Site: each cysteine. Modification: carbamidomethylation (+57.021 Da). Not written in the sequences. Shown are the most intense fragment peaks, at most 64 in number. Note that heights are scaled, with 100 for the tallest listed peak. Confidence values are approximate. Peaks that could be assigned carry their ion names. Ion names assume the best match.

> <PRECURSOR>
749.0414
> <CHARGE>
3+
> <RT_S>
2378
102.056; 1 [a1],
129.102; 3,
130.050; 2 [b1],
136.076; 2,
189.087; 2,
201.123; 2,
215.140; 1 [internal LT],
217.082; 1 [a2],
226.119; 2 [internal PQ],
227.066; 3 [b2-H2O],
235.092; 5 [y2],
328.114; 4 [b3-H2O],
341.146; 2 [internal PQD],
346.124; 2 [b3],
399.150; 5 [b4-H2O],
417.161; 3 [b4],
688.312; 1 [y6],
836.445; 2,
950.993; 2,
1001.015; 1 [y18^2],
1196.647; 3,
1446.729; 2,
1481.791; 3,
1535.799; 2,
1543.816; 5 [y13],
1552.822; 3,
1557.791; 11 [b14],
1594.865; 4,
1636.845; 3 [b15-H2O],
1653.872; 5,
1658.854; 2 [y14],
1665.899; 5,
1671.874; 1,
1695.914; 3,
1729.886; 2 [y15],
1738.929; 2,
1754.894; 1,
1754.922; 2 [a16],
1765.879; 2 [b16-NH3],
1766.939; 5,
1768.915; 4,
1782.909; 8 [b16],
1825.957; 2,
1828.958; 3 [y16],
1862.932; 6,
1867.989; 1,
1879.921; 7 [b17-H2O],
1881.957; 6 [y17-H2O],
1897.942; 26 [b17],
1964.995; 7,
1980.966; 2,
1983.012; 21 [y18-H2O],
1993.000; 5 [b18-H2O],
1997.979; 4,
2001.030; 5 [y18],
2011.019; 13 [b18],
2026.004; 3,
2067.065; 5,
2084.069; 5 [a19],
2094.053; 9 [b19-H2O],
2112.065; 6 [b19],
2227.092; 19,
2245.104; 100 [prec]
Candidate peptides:
1. [+42.0106]-SDTAVADTRRLNSKPQDLTD 99%
Mods: acetylation on the N-terminus
Molecular formula: C91H153N29O37
Calculated mass: 2244.0982 Da
Mass error: +1.8 ppm
Matched intensity: 72%
Bonds covered: 12 of 19
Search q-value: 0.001
Source protein: Sorting nexin-12 (Snx12, O70493)
Residues: 2-21
Protein's organism: Mus musculus
Order taken from the database: T8-K14, P15-Q16

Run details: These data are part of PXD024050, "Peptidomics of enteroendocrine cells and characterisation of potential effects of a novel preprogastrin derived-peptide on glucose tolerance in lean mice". The specimen is from Mus musculus. No protease step here; the peptides were measured undigested. Source instrument: Q Exactive.